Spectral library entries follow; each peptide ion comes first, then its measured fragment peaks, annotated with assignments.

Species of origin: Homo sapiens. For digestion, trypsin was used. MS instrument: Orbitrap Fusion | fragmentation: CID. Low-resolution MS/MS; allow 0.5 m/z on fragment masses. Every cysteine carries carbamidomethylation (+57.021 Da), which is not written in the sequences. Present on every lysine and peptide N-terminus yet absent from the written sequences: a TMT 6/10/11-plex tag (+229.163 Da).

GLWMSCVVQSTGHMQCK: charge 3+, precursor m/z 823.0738
mass=376.26;height=24 "y1"
mass=400.29;height=14 "b2"
mass=428.33;height=15
mass=466.90;height=26 "y5²⁺"
mass=486.91;height=29
mass=495.41;height=26 "y6²⁺"
mass=536.29;height=61 "y2"
mass=545.89;height=22 "y7²⁺"
mass=581.93;height=15 "b8²⁺"
mass=586.39;height=20 "b3"
mass=589.41;height=26 "y8²⁺"
mass=644.60;height=32
mass=645.43;height=19
mass=647.34;height=23 "y3-NH3"
mass=664.35;height=80 "y3"
mass=665.35;height=26 "y3+i"
mass=703.11;height=21 "y10²⁺"
mass=717.44;height=22 "b4"
mass=778.25;height=17
mass=782.53;height=16
mass=795.42;height=100 "y4"
mass=796.36;height=47 "y4+i"
mass=797.45;height=14
mass=804.53;height=14 "b5"
mass=805.45;height=20
mass=809.22;height=14
mass=810.78;height=33
mass=811.59;height=43
mass=817.36;height=35 "prec-H2O³⁺"
mass=827.41;height=18
mass=836.95;height=43 "b13²⁺"
mass=837.63;height=31
mass=841.61;height=14
mass=867.12;height=15 "y13-H2O²⁺"
mass=873.60;height=21
mass=876.16;height=19 "y13²⁺"
mass=888.46;height=14
mass=902.76;height=43 "b14²⁺"
mass=932.60;height=35 "y5"
mass=941.70;height=24 "y14²⁺"
mass=964.51;height=34 "b6"
mass=965.45;height=19 "b6+i"
mass=966.80;height=54 "b15²⁺"
mass=967.59;height=16
mass=989.46;height=53 "y6"
mass=990.56;height=30 "y6+i"
mass=1034.70;height=23 "y15²⁺"
mass=1046.48;height=16 "b16²⁺"
mass=1063.58;height=52 "b7"
mass=1064.58;height=32 "b7+i"
mass=1090.61;height=28 "y7"
mass=1091.56;height=17 "y7+i"
mass=1119.94;height=15
mass=1155.91;height=59
mass=1156.74;height=62
mass=1157.78;height=35
mass=1162.67;height=46 "b8"
mass=1163.63;height=33 "b8+i"
mass=1177.65;height=45 "y8"
mass=1178.65;height=23 "y8+i"
mass=1290.70;height=24 "b9"
mass=1291.76;height=21 "b9+i"
mass=1535.83;height=22 "b12"
mass=1536.81;height=22 "b12+i"
Estimated confidence: 99%

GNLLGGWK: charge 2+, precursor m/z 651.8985
mass=230.13;height=19
mass=287.09;height=11 "b1"
mass=373.12;height=7
mass=376.25;height=34 "y1"
mass=401.20;height=40 "b2"
mass=418.72;height=6
mass=441.84;height=7
mass=473.48;height=7
mass=474.15;height=5
mass=486.23;height=26 "a3"
mass=514.35;height=59 "b3"
mass=515.30;height=7 "b3+i"
mass=562.35;height=17 "y2"
mass=574.38;height=11
mass=599.32;height=18
mass=618.11;height=6
mass=619.45;height=38 "y3"
mass=625.64;height=5
mass=626.69;height=5
mass=627.50;height=68 "b4"
mass=629.03;height=20
mass=630.28;height=23
mass=639.01;height=8
mass=641.59;height=7
mass=642.82;height=39 "prec-H2O²⁺"
mass=643.47;height=58
mass=644.33;height=6
mass=645.90;height=9
mass=668.31;height=5
mass=676.38;height=100 "y4"
mass=677.39;height=16 "y4+i"
mass=681.47;height=6
mass=684.39;height=18 "b5"
mass=686.26;height=5
mass=687.06;height=7
mass=687.71;height=5
mass=689.67;height=6
mass=695.56;height=6
mass=741.49;height=23 "b6"
mass=758.79;height=6
mass=764.97;height=13
mass=789.44;height=64 "y5"
mass=790.33;height=11 "y5+i"
mass=833.23;height=5
mass=899.45;height=20
mass=900.37;height=5
mass=902.59;height=23 "y6"
mass=927.59;height=20 "b7"
mass=939.55;height=6
mass=945.60;height=14
mass=960.47;height=13
mass=999.66;height=7 "y7-NH3"
mass=1015.62;height=8
mass=1016.70;height=11 "y7"
mass=1017.64;height=5 "y7+i"
mass=1073.69;height=19
mass=1128.58;height=6
mass=1129.64;height=7
mass=1130.67;height=8
mass=1145.77;height=67
mass=1146.75;height=31
mass=1147.81;height=66
mass=1148.72;height=56
mass=1149.57;height=14
Estimated confidence: 99%

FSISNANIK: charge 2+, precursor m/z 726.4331
mass=230.13;height=22
mass=349.16;height=13 "a1"
mass=376.28;height=61 "y1"
mass=377.20;height=31
mass=446.26;height=10 "b2-H2O"
mass=464.21;height=34 "b2"
mass=489.27;height=13 "y2"
mass=549.38;height=10 "a3"
mass=559.24;height=14
mass=577.33;height=32 "b3"
mass=578.49;height=7 "b3+i"
mass=603.34;height=24 "y3"
mass=646.42;height=8 "b4-H2O"
mass=664.49;height=17 "b4"
mass=674.41;height=23 "y4"
mass=675.51;height=6 "y4+i"
mass=679.20;height=7
mass=681.53;height=8
mass=693.56;height=22
mass=694.42;height=48
mass=698.59;height=9
mass=703.82;height=12
mass=705.07;height=9
mass=708.50;height=25
mass=709.49;height=6
mass=710.84;height=9
mass=711.67;height=17
mass=712.84;height=8
mass=715.78;height=7
mass=717.68;height=100 "prec-H2O²⁺"
mass=718.49;height=22
mass=753.80;height=6
mass=762.92;height=10
mass=763.92;height=7
mass=768.44;height=6
mass=770.29;height=10
mass=778.54;height=89 "b5"
mass=779.17;height=11
mass=788.49;height=23 "y5"
mass=804.47;height=8
mass=808.00;height=8
mass=817.73;height=8
mass=821.66;height=10
mass=827.32;height=8
mass=849.49;height=20 "b6"
mass=850.55;height=7 "b6+i"
mass=875.60;height=67 "y6"
mass=876.53;height=10 "y6+i"
mass=885.73;height=10
mass=904.11;height=8
mass=963.56;height=28 "b7"
mass=988.68;height=27 "y7"
mass=1048.64;height=8 "a8"
mass=1075.70;height=65 "y8"
mass=1076.65;height=44
mass=1077.63;height=11
mass=1094.68;height=10
mass=1222.80;height=29
mass=1279.83;height=7
mass=1294.84;height=41
mass=1295.90;height=22
mass=1296.84;height=44
mass=1297.85;height=51
mass=1298.84;height=7
Estimated confidence: 99%

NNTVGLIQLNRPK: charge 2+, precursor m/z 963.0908
mass=344.09;height=12 "b1"
mass=458.11;height=8 "b2"
mass=471.13;height=7
mass=473.38;height=24 "y2"
mass=530.39;height=8
mass=541.37;height=8 "b3-H2O"
mass=559.32;height=34 "b3"
mass=629.46;height=16 "y3"
mass=630.39;height=8
mass=658.50;height=21 "b4"
mass=715.21;height=25 "b5"
mass=727.14;height=8 "b11²⁺"
mass=743.46;height=18 "y4"
mass=784.38;height=14
mass=791.44;height=12 "y12²⁺"
mass=828.61;height=22 "b6"
mass=829.52;height=7 "b6+i"
mass=836.56;height=11
mass=848.27;height=8
mass=855.13;height=7
mass=859.13;height=18
mass=875.37;height=12
mass=876.52;height=7
mass=881.94;height=18
mass=885.42;height=10
mass=915.11;height=15
mass=931.35;height=8
mass=933.39;height=42
mass=935.60;height=9
mass=941.28;height=58
mass=945.78;height=50
mass=954.55;height=100 "prec-H2O²⁺"
mass=966.41;height=11
mass=972.62;height=12
mass=974.60;height=19
mass=983.17;height=25
mass=984.64;height=31 "y6"
mass=985.73;height=15 "y6+i"
mass=996.68;height=49
mass=1000.53;height=14
mass=1005.58;height=26
mass=1011.12;height=20
mass=1029.98;height=12
mass=1036.88;height=8
mass=1097.79;height=36 "y7"
mass=1102.64;height=15
mass=1121.01;height=8
mass=1134.29;height=10
mass=1158.50;height=9
mass=1164.64;height=8 "b9-H2O"
mass=1179.74;height=7
mass=1183.14;height=30
mass=1210.93;height=12 "y8"
mass=1267.85;height=42 "y9"
mass=1296.83;height=13 "b10"
mass=1366.99;height=22 "y10"
mass=1447.26;height=32
mass=1453.02;height=33 "b11"
mass=1468.13;height=13 "y11"
mass=1583.05;height=16
mass=1678.95;height=18
mass=1768.21;height=31
mass=1770.19;height=11
mass=1771.19;height=8
Estimated confidence: 99%

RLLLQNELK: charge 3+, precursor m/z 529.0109
mass=175.00;height=4
mass=230.11;height=21
mass=304.06;height=14
mass=315.18;height=15
mass=343.21;height=33
mass=349.41;height=5
mass=357.58;height=4
mass=376.22;height=39 "y1"
mass=377.26;height=4 "y1+i"
mass=413.34;height=8
mass=421.94;height=7
mass=427.43;height=18 "b5²⁺"
mass=430.29;height=8
mass=435.78;height=6
mass=440.23;height=5
mass=451.25;height=4
mass=460.47;height=6
mass=475.56;height=5
mass=478.94;height=4
mass=484.29;height=13 "b6²⁺"
mass=484.97;height=5
mass=488.12;height=6
mass=489.30;height=32 "y2"
mass=492.91;height=5
mass=499.53;height=5
mass=513.36;height=7
mass=514.16;height=5
mass=519.87;height=12
mass=521.83;height=6
mass=523.20;height=51 "prec-H2O³⁺"
mass=524.34;height=9
mass=534.97;height=8
mass=540.30;height=4
mass=548.86;height=31 "b7²⁺"
mass=555.30;height=4
mass=565.45;height=6
mass=595.43;height=9 "b3-NH3"
mass=600.21;height=5
mass=602.26;height=4
mass=603.76;height=58
mass=604.38;height=5
mass=605.50;height=10 "b8²⁺"
mass=614.17;height=5
mass=615.19;height=4
mass=618.34;height=9 "y3"
mass=621.49;height=5
mass=622.30;height=9
mass=634.22;height=4
mass=635.14;height=4
mass=681.36;height=4
mass=690.29;height=14
mass=705.79;height=9
mass=706.89;height=8
mass=708.49;height=10 "b4-NH3"
mass=714.52;height=100
mass=715.49;height=40
mass=716.47;height=8
mass=725.68;height=9
mass=732.42;height=15 "y4"
mass=770.48;height=4
mass=883.54;height=4
mass=900.46;height=4
mass=901.58;height=6
mass=902.64;height=7
Estimated confidence: 98%